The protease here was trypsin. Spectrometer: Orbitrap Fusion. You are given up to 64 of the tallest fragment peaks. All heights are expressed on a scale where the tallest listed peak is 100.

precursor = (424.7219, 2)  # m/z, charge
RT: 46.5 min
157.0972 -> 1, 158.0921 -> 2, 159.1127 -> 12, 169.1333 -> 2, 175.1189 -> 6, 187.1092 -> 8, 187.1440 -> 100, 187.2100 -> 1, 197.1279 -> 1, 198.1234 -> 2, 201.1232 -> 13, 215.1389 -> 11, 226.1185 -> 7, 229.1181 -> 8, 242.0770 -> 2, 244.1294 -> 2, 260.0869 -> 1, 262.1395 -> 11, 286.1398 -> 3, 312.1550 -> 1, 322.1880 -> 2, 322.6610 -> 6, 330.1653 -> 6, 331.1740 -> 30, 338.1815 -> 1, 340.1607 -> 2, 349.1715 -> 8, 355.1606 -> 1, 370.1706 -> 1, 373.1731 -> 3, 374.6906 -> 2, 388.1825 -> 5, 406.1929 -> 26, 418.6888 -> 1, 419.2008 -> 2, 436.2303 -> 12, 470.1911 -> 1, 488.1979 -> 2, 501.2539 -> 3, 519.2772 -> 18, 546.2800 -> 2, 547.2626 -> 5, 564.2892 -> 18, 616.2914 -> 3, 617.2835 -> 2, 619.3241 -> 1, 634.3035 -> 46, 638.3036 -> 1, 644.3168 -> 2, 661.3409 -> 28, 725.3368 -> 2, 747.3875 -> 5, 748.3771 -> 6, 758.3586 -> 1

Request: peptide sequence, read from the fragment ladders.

Precursor (2+) at m/z 424.7219: neutral mass 847.429 Da.

y series read C-terminus first; origin at water plus a proton (19.018):
y2 262.1395: +243.1217 = a gap that fits D + K, or R + S (order open)
y3 349.1715: +87.0320 = S
y4 406.1929: +57.0214 = G
y5 519.2772: +113.0843 = L/I
y6 634.3035: +115.0263 = D
y7 747.3875: +113.0840 = L/I
What is left from the last y ion to MH+: 101.05 = T

b ladder as read from the N-terminus, with a proton (1.007) as the base:
b2 215.1389: +214.1316 = a gap that fits L/I + T (order open)
b3 330.1653: +115.0264 = D

Together the steps give TLDLGS<243.1217>, with each open stretch written as its mass. Each L may be isoleucine.

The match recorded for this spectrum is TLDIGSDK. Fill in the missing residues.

243.1217 Da is DK, whose residues add up to 243.122.
Its calculated mass is 847.429 Da, and the precursor gives 847.429.

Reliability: 99%
Marked peaks: 262.1395 y2 | 349.1715 y3 | 406.1929 y4 | 519.2772 y5 | 634.3035 y6 | 747.3875 y7 | 215.1389 b2 | 330.1653 b3 | 244.1294 y2-H2O | 388.1825 y4-H2O | 616.2914 y6-H2O | 617.2835 y6-NH3 | 197.1279 b2-H2O | 312.1550 b3-H2O | 187.1440 a2 | 201.1232 internal-LD-CO | 229.1181 internal-LD | 242.0770 internal-GSD-H2O | 260.0869 internal-GSD | 286.1398 internal-DIG | 373.1731 internal-DIGS
Probably mixed in: VSPQNFR, charge 2, m/z 424.22; its peaks: 175.1189 y1 | 187.1092 b2 | 322.1880 y2 | 436.2303 y3 | 564.2892 y4 | 661.3409 y5 | 748.3771 y6